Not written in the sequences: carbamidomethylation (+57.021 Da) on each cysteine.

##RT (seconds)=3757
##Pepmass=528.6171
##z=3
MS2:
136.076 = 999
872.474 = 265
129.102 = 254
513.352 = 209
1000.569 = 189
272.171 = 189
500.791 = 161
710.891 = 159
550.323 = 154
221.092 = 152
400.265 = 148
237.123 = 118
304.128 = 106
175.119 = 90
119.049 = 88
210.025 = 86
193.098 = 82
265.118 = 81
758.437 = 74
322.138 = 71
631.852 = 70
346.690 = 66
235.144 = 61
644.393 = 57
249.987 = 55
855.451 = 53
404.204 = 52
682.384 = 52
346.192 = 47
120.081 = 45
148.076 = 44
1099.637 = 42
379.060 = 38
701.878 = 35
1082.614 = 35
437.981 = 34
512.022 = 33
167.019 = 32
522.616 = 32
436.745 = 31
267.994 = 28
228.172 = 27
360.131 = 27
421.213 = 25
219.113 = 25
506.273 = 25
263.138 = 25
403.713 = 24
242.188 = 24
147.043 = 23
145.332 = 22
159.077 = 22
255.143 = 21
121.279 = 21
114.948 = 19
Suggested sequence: YGTYVKNNMLKPR, 0.99
Modifications: none; Calculated mass: 1582.8290 Da; Explained intensity: 78%; Cleavages seen: 12 of 12; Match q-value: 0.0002; Observed mass: 1582.829 Da
Matched peaks: 175.119 is y1, 272.171 is y2, 400.265 is y3, 513.352 is y4, 644.393 is y5, 758.437 is y6, 872.474 is y7, 436.745 is y7++, 1000.569 is y8, 500.791 is y8++, 1099.637 is y9, 550.323 is y9++, 631.852 is y10++, 682.384 is y11++, 710.891 is y12++, 221.092 is b2, 322.138 is b3, 255.143 is y2-NH3, 855.451 is y7-NH3, 1082.614 is y9-NH3, 701.878 is y12-H2O++, 304.128 is b3-H2O, 193.098 is a2, 522.616 is prec-H2O+++, 159.077 is int(GT), 228.172 is int(VK), 235.144 is int(YV-CO), 237.123 is int(TY-CO), 242.188 is int(LK), 263.138 is int(YV), 265.118 is int(TY), 360.131 is int(NNM), 136.076 is immonium Y

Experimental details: Species listed for the study: Leishmania tarentolae and Trypanosoma cruzi cruzi. The proteins underwent trypsin digestion. Instrument of acquisition: Q Exactive.